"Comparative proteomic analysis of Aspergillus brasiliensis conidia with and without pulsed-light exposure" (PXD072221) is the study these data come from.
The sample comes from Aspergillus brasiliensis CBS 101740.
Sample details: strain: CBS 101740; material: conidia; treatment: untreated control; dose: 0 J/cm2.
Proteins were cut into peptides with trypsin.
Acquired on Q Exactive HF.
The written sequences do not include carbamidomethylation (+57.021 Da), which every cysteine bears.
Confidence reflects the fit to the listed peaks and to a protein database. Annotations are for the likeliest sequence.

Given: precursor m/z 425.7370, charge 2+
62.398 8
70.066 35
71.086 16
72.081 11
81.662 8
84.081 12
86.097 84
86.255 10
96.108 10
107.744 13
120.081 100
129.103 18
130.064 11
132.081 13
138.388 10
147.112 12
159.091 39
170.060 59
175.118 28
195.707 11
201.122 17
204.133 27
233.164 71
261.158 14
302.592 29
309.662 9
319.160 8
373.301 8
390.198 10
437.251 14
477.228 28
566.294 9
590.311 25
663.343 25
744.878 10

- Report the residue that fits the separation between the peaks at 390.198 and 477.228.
  The step is 87.030; serine (S) has residue mass 87.032 and matches it.

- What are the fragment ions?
  84.08: Imm-K-NH3
86.10: Imm-L/I
120.08: Imm-F
129.10: y1-H2O
147.11: y1
201.12: int(IS)
204.13: y2
233.16: a2
261.16: b2
319.16: y3
390.20: y4
477.23: y5
590.31: y6

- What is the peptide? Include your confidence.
  FLISADGK
ID confidence: high
Lower-ranked matches: n/a